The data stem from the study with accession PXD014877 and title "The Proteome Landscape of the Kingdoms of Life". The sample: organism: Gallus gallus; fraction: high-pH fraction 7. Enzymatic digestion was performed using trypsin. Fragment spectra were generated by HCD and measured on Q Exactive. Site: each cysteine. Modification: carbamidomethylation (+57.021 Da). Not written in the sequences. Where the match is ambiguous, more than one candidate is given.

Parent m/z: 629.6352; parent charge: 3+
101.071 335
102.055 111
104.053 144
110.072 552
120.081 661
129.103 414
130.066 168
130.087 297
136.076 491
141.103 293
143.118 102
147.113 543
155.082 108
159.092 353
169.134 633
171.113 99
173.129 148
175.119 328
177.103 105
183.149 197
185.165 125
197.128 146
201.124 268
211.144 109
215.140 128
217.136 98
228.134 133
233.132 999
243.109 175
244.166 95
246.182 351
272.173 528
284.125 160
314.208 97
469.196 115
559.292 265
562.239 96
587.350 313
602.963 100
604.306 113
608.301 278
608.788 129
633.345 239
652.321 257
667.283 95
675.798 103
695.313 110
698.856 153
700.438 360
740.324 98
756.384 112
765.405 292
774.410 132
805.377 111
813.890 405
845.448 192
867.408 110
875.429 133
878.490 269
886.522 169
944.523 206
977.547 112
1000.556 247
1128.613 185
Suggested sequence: M[Oxidation]IDDMHQNWLNQVVK
Confidence: very strong, 99%
Monoisotopic mass: 1885.8815 Da; Matched intensity: 46%; Backbone bonds with an ion: 12 of 14; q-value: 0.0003; Protein: ATP-dependent RNA helicase (DDX51, A0A8V1A5D6); Residues: 383-397; Species: Gallus gallus; Stretches of unproven order: M1-I2, N11-Q12
Ion assignments: y1 147.113, y2 246.182, y3²⁺ 173.129, y5 587.350, y6 700.438, y7 886.522, y8 1000.556, y9 1128.613, y10²⁺ 633.345, y11²⁺ 698.856, y12²⁺ 756.384, y13²⁺ 813.890, y1-H2O 129.103, y1-NH3 130.087, y13-NH3²⁺ 805.377, b2-CH4SO 197.128, a2 233.132, parent-CH4SO³⁺ 608.301, imm Q 101.071, imm M 104.053, imm H 110.072, imm W 159.092
Looks chimeric with: SLIVAGLGDGSIR (2+, m/z 629.36): y1 175.119, b2 201.124, b3 314.208, y6 604.306, y8 774.410, y9 845.448, y10 944.523